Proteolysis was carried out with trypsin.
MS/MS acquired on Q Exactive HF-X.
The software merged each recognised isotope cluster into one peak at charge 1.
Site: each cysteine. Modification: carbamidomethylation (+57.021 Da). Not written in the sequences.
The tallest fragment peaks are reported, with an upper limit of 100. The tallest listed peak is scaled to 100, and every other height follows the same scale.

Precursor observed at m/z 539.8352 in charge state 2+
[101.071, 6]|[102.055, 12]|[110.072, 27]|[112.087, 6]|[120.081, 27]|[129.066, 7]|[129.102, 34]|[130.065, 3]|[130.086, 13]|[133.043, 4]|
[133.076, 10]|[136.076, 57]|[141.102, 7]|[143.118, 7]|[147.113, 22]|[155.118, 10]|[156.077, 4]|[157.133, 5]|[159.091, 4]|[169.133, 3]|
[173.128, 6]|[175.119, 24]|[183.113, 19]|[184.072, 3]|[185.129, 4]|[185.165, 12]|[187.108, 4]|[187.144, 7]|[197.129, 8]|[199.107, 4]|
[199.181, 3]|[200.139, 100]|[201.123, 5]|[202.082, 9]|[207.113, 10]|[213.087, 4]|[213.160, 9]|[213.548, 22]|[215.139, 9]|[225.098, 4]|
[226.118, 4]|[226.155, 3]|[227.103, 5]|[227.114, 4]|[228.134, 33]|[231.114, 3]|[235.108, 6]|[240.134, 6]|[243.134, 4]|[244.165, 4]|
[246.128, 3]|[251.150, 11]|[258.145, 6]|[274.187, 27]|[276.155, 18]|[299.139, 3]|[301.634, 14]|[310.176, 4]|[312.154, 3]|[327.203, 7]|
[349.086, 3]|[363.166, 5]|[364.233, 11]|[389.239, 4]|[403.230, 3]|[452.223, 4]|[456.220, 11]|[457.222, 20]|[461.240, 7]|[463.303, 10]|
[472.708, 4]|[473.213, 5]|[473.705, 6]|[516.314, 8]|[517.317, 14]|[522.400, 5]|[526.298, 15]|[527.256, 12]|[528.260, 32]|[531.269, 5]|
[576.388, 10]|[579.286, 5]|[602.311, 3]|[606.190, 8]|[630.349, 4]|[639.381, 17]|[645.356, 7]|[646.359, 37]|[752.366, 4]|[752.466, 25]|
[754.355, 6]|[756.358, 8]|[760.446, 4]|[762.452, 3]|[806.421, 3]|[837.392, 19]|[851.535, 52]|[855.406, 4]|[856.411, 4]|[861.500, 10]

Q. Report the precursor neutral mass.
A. It is 1077.656 Da, since (m/z − 1.00728) × 2 gives that value.

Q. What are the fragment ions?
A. y1 +K (147.113); y2 +E (276.155); y3 +L (389.239); y4 +H (526.298); y5 +L (639.381); y6 +I (752.466); y7 +V (851.535); b2 +NI (228.134); b3 +V (327.203); y1-H2O (129.102); y1-NH3 (130.086); y2-H2O (258.145); b3-NH3 (310.176); a2 (200.139); internal ILH (364.233); internal VILH (463.303); imm E (102.055); imm H (110.072)

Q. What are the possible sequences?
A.
- NIVILHLEK, firm

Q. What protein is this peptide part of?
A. Podocan (podn.L, A0A1L8GML1), residues 317 to 325.

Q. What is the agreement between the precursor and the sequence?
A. The calculated m/z comes out at 539.8346, for an error of +1.1 ppm.